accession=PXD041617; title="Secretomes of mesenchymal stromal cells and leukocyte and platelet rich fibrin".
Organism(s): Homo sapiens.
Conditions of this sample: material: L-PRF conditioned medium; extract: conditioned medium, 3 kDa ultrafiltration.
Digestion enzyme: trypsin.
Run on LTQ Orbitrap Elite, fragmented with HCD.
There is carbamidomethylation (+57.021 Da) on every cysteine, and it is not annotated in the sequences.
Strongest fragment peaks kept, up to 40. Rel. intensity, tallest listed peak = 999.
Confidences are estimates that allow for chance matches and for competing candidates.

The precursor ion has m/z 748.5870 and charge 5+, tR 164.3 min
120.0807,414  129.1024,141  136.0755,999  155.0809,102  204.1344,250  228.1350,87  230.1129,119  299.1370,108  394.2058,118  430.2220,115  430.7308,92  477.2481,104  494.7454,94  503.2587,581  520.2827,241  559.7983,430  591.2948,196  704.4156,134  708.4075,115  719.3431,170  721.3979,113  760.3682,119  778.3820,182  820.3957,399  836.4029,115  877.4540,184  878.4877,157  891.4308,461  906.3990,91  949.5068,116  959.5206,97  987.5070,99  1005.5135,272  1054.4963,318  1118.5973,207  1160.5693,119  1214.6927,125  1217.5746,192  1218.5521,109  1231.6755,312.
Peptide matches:
1) EQAVHNVVQLLPGVGTFYNLGTALYYATQNCLGK (good, 90%)
PTMs: only the fixed ones; Calculated mass: 3737.8876 Da; Mass error: +3.0 ppm; Matched intensity: 78%; Taxon: Homo sapiens; Neutral mass: 3737.899 Da
Peak identities: 120.0807 imm(F) | 129.1024 y1-H2O+ | 136.0755 imm(Y) | 155.0809 int PG | 204.1344 y2+ | 228.1350 int VQ | 230.1129 a2+ | 430.2220 b8-H2O++ | 477.2481 y4+ | 494.7454 b9-NH3++ | 503.2587 b9++ | 559.7983 b10++ | 591.2948 y5+ | 719.3431 y6+ | 760.3682 b7-H2O+ | 778.3820 b7+ | 820.3957 y7+ | 877.4540 b8+ | 891.4308 y8+ | 987.5070 b9-H2O+ | 1005.5135 b9+ | 1054.4963 y9+ | 1118.5973 b10+ | 1217.5746 y10+ | 1231.6755 b11+